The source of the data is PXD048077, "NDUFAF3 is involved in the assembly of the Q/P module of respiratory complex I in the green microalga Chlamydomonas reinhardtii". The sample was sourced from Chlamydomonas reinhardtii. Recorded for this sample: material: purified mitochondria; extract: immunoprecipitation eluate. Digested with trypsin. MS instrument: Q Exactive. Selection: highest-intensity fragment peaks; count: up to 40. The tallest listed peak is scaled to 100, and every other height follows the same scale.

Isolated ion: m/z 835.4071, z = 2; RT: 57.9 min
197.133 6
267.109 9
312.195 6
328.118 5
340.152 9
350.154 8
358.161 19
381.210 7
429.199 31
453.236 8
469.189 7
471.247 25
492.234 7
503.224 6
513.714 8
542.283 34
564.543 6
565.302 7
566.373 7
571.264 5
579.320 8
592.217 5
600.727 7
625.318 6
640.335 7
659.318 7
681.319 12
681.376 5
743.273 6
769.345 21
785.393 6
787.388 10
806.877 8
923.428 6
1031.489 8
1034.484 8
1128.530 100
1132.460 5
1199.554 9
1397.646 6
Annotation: {"769.345": "y7", "1031.489": "y9 +YV", "1128.530": "y10 +P", "1199.554": "y11 +A", "358.161": "b3 +ELD", "471.247": "b4 +L", "542.283": "b5 +A", "340.152": "b3-H2O", "453.236": "b4-H2O"}
Suggested sequence: ELDLAPYVSTYGADR
Confidence in the match: fairly confident
Modified residues: none
Formula: C74H112N18O26
Error: +0.1 ppm
Intensity explained: 49%
Bonds covered: 5 of 14
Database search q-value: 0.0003
Source protein: Uncharacterized protein (CHLRE_02g077200v5, A0A2K3E093)
Position in protein: 102-116
Observed mass: 1668.800 Da
Stretches of unproven order: E1-D3, Y7-V8, S9-R15